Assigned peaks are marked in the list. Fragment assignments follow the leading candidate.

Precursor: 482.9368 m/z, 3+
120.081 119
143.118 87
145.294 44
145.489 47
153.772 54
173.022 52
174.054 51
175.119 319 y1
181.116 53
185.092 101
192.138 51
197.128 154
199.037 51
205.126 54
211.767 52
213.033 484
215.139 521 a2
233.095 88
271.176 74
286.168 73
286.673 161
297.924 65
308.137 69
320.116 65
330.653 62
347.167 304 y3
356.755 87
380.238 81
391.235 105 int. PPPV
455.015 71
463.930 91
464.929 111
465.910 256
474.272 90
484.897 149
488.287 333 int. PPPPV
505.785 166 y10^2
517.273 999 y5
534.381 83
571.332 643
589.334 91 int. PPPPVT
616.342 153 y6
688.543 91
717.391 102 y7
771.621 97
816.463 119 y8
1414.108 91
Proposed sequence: EIPPPPVTVGIGDR
Estimated confidence: 0.99
Molecular formula: C65H107N17O20
Precursor error: +0.5 ppm
Bond coverage: 7 of 13
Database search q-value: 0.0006
Species: Candidatus Thiodictyon
Neutral mass: 1445.789 Da

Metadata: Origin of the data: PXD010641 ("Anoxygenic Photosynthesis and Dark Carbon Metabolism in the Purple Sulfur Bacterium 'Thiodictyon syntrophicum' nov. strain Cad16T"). Sample: Candidatus Thiodictyon syntrophicum str. Cad16. Cell pellets lysed in sodium deoxycholate, sonicated, digested with iST kit; nanoLC C18 column, Q Exactive DDA, label-free quantification with MaxQuant. The proteins had been digested by trypsin. Instrument: Q Exactive; fragmentation: HCD.